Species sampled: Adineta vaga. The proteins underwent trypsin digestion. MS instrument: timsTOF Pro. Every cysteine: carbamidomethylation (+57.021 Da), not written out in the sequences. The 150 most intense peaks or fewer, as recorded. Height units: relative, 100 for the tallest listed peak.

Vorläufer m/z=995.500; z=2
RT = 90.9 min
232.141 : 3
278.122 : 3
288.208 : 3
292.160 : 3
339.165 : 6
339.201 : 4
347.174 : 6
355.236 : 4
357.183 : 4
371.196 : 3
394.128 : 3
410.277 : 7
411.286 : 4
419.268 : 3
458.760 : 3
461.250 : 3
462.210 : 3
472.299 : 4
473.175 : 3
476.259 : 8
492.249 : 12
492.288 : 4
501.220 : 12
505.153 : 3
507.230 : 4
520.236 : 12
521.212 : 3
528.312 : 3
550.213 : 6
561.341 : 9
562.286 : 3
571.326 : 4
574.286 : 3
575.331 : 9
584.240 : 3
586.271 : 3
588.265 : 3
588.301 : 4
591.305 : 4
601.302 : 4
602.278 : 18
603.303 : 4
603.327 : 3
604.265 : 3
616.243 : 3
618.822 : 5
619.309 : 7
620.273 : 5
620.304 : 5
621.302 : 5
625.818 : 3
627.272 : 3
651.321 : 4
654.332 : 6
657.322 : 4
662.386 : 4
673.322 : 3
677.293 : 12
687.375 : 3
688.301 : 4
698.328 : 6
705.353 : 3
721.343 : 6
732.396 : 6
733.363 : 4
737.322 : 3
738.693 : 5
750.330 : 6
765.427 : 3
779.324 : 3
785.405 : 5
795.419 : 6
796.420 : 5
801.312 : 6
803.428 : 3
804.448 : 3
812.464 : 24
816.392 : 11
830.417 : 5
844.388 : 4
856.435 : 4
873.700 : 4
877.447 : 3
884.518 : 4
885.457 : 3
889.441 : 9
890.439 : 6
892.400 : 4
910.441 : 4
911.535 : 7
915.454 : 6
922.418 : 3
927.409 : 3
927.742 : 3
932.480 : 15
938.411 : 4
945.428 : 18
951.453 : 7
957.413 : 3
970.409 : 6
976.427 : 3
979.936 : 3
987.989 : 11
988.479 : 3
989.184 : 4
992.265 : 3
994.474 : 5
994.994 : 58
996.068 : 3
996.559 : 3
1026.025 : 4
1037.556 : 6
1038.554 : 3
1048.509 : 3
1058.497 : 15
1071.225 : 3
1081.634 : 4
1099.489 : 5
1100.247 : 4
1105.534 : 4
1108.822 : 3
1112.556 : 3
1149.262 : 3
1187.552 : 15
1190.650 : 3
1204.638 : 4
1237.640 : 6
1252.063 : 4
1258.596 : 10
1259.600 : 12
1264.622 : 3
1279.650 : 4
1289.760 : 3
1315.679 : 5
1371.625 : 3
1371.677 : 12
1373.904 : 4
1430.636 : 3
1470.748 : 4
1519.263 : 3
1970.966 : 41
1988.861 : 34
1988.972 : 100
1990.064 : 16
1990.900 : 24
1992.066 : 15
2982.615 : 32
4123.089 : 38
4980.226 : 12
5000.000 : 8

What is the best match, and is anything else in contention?
#1 QIDYVLAELEYYDSIR: 0.99

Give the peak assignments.
y2 288.208
y6 816.392
y7 945.428
y8 1058.497
y9 1187.552
y10 1258.596
y11 1371.677
y12 1470.748
b3 357.183
b4 520.236
b5 619.309
b6 732.396
b7 803.428
b8 932.480
y7-H2O 927.409
b3-H2O 339.165
b5-H2O 601.302
b5-NH3 602.278
b7-H2O 785.405
b8-NH3 915.454
a4 492.249
y10 iso1 1259.600

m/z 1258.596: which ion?
m/z 1258.596, ion y10, the last 10 residues (AELEYYDSIR), charge 1+.

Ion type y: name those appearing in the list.
y2, y6, y7, y8, y9, y10, y11 and y12.

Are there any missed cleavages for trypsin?
No site was missed.

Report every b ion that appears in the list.
b3, b4, b5, b6, b7 and b8.